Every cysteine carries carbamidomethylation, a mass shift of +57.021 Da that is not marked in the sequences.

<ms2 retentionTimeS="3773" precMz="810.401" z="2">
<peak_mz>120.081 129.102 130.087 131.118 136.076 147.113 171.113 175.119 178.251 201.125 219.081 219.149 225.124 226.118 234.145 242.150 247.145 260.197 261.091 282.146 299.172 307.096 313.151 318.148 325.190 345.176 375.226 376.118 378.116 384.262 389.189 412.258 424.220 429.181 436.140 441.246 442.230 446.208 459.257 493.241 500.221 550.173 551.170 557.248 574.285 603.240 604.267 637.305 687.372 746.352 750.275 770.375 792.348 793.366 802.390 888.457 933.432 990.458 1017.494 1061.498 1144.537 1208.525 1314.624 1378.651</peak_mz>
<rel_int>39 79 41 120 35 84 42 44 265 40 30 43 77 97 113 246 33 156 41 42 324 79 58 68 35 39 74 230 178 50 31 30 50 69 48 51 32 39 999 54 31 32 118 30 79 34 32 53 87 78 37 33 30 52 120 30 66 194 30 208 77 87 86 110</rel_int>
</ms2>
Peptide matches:
1. LQGLM[+15.9949]AGMDLDPQSK [90%]
Mods: oxidation on M5; Elemental formula: C67H114N18O24S2; Calculated mass: 1618.7695 Da; Share of listed intensity explained: 61%; Order not fixed by the main ion series: L1-Q2, G7-M8, P12-Q13
Peak annotations: y1 (147.113), y2 (234.145), y4 (459.257), y5 (574.285), y6 (687.372), y7 (802.390), y9 (990.458), y10 (1061.498), y11 (1208.525), y13 (1378.651), b2 (242.150), b3 (299.172), b4 (412.258), b9 (933.432), y1-H2O (129.102), y1-NH3 (130.087), y3-NH3 (345.176), y4-H2O (441.246), y4-NH3 (442.230), y5-NH3 (557.248), y11-CH4SO (1144.537), b2-NH3 (225.124), b3-NH3 (282.146), a4 (384.262), internal GL (171.113), internal M[+15.9949]A (219.081), internal PQ (226.118), internal PQS (313.151), internal GLM[+15.9949] (318.148), internal GLM[+15.9949]A (389.189), internal QGLM[+15.9949] (446.208)

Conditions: Organism of origin: Moorella thermoacetica ATCC 39073. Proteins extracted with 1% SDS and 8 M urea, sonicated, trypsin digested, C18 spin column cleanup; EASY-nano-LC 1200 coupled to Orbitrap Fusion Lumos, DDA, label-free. Protease for the digest: trypsin. MS instrument: Orbitrap Fusion Lumos | fragmentation: HCD.